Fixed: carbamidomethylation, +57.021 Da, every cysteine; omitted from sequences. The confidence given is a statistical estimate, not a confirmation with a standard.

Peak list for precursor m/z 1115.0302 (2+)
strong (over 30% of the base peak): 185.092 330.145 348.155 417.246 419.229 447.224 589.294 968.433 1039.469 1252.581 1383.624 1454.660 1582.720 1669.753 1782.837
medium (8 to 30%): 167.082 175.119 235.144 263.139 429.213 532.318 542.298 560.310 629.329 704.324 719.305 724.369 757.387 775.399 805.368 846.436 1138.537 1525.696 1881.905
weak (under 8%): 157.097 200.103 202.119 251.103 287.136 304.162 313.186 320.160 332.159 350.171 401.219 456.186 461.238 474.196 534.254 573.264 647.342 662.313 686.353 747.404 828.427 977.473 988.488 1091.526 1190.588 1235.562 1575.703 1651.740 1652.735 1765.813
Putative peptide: PSYVLSGAAMNVAYTDGDLER
Chance of being right: 99%
Mods: none | Theoretical neutral mass: 2228.0419 Da | Error: +1.7 ppm | Intensity explained: 93% | Source protein: Multifunctional protein CAD (CAD, P27708) | Taxon: Homo sapiens | Residues the ladder does not order: P1-S2, G17-D18
Ion assignments: 348.155 (b3); 589.294 (y5); 1669.753 (y16); 447.224 (b4); 330.145 (b3-H2O); 419.229 (a4); 1582.720 (y15); 1039.469 (y9); 1454.660 (y13); 1782.837 (y17); 417.246 (y3); 1383.624 (y12); 1252.581 (y11); 185.092 (b2); 968.433 (y8); 805.368 (y7); 1138.537 (y10); 175.119 (y1); 1525.696 (y14); 560.310 (b5); 167.082 (b2-H2O); 846.436 (b9); 775.399 (b8); 704.324 (y6); 263.139 (internal-YV); 235.144 (internal-YV-CO); 1881.905 (y18); 629.329 (b6-H2O); 542.298 (b5-H2O); 429.213 (b4-H2O); 757.387 (b8-H2O); 647.342 (b6); 350.171 (internal-SYV); 157.097 (a2); 320.160 (a3); 251.103 (internal-SY); 828.427 (b9-H2O); 747.404 (a8); 304.162 (y2); 1652.735 (y16-NH3); 332.159 (internal-SYV-H2O); 1651.740 (y16-H2O); 977.473 (b10); 1235.562 (y11-NH3); 287.136 (y2-NH3); 200.103 (internal-GAA); 686.353 (b7-H2O); 1091.526 (b11); 1765.813 (y17-NH3); 1190.588 (b12)

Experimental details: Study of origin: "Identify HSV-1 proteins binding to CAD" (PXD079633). Sample origin: Homo sapiens. The sample: strain: HEK293T; material: cell lysate; genotype: overexpression of Flag-tagged CAD; treatment: HSV-1 infection. Proteolysis was carried out with trypsin. The fragmentation method was HCD, and the measurements were made on Q Exactive.